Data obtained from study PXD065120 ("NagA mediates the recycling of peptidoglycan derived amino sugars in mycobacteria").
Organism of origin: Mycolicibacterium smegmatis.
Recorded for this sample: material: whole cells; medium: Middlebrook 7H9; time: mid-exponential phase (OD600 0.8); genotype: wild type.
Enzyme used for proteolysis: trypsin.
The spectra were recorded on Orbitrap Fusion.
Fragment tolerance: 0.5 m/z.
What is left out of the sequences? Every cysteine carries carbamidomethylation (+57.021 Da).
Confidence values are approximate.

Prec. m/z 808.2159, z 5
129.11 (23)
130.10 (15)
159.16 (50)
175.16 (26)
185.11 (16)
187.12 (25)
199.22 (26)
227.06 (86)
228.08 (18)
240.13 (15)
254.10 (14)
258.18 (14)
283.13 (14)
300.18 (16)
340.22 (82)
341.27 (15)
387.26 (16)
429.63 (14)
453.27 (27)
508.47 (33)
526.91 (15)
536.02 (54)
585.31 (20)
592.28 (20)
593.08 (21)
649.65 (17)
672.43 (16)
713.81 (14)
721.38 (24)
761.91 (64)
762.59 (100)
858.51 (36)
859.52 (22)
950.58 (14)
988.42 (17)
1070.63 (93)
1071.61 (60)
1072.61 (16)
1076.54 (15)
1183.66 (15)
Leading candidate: EALGVEVLSHVISIGASKPYDGPAPQFSDLSAIDDSPVR
Est. probability: 50%
Explained peaks:
129.11 (23) = none
130.10 (15) = none
159.16 (50) = none
175.16 (26) = y1
185.11 (16) = none
187.12 (25) = none
199.22 (26) = none
227.06 (86) = none
228.08 (18) = none
240.13 (15) = none
254.10 (14) = none
258.18 (14) = none
283.13 (14) = none
300.18 (16) = none
340.22 (82) = none
341.27 (15) = none
387.26 (16) = none
429.63 (14) = none
453.27 (27) = none
508.47 (33) = none
526.91 (15) = none
536.02 (54) = none
585.31 (20) = none
592.28 (20) = none
593.08 (21) = none
649.65 (17) = none
672.43 (16) = none
713.81 (14) = none
721.38 (24) = none
761.91 (64) = none
762.59 (100) = none
858.51 (36) = none
859.52 (22) = none
950.58 (14) = none
988.42 (17) = none
1070.63 (93) = none
1071.61 (60) = none
1072.61 (16) = none
1076.54 (15) = y31^3
1183.66 (15) = none